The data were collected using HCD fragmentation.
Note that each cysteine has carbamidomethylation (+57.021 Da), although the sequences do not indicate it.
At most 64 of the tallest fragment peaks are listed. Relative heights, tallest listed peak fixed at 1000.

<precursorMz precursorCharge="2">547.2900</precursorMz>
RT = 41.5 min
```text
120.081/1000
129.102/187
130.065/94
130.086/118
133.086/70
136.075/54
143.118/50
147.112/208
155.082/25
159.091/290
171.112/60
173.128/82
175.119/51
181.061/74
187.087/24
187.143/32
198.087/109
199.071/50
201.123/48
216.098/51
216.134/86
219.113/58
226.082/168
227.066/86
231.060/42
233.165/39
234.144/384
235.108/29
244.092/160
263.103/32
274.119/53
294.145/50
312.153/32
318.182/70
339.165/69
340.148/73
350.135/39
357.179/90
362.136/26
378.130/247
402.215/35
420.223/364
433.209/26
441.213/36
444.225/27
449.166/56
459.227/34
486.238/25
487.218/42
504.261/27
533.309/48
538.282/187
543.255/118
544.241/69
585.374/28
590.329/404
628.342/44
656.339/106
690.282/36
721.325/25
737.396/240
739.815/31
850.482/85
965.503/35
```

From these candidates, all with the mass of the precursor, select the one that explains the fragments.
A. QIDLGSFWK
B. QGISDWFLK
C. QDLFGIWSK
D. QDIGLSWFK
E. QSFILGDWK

The peptide is QDLFGIWSK (C). Matches among the b and y ions: 4 for A, 2 for B, 10 for C, 6 for D and 3 for E.

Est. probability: 99%
Explained peaks:
120.081	Imm-F
129.102	y1-H2O
130.086	y1-NH3
143.118	int(GI-CO)
147.112	y1
159.091	Imm-W
171.112	int(GI)
216.098	a2
216.134	y2-H2O
226.082	b2-H2O
227.066	b2-NH3
234.144	y2
244.092	b2
274.119	int(WS)
318.182	int(LFG)
339.165	b3-H2O
340.148	b3-NH3
357.179	b3
402.215	y3-H2O
420.223	y3
433.209	int(DLFG)
444.225	int(GIWS)
486.238	b4-H2O
487.218	b4-NH3
504.261	int(FGIW)
533.309	y4
538.282	p-H2O 2+
543.255	b5-H2O
544.241	b5-NH3
590.329	y5
656.339	b6-H2O
737.396	y6
850.482	y7
965.503	y8